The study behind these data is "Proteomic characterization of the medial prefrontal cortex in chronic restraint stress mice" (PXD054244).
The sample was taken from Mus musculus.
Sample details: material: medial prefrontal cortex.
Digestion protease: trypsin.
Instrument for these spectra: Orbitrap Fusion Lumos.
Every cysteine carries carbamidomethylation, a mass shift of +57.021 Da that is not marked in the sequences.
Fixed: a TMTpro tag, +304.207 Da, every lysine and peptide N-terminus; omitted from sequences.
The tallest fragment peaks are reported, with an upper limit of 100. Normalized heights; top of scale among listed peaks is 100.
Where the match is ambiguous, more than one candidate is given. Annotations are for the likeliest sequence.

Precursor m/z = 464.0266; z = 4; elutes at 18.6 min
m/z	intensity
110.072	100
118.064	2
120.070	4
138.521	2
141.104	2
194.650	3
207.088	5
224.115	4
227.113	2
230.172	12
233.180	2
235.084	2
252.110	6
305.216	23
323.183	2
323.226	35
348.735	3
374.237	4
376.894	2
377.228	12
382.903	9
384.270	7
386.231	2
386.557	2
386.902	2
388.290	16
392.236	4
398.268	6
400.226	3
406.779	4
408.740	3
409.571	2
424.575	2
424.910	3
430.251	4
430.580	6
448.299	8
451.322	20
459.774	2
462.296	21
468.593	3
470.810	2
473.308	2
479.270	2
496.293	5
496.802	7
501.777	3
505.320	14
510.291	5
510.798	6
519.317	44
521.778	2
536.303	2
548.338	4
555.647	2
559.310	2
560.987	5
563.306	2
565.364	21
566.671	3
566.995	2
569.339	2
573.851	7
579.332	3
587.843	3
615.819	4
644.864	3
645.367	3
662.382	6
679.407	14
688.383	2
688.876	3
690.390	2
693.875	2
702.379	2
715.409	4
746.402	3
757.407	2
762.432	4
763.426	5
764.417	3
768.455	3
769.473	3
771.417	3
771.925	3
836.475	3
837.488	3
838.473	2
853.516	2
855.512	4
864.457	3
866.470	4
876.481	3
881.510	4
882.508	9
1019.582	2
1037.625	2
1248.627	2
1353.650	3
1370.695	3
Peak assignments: 110.072 is imm. H, 392.236 is y7+++, 451.322 is y1, 459.774 is p-NH3++++, 462.296 is y5++, 510.798 is y6-NH3++, 519.317 is y6++, 548.338 is b2, 579.332 is y7-NH3++, 587.843 is y7++, 644.864 is y8-NH3++, 645.367 is y8-NH3++ 13C, 1037.625 is y6
Plausible peptides: {"SRMHNIPVYK": "75%", "none of these": "25%"}
Neutral mass: 1852.077 Da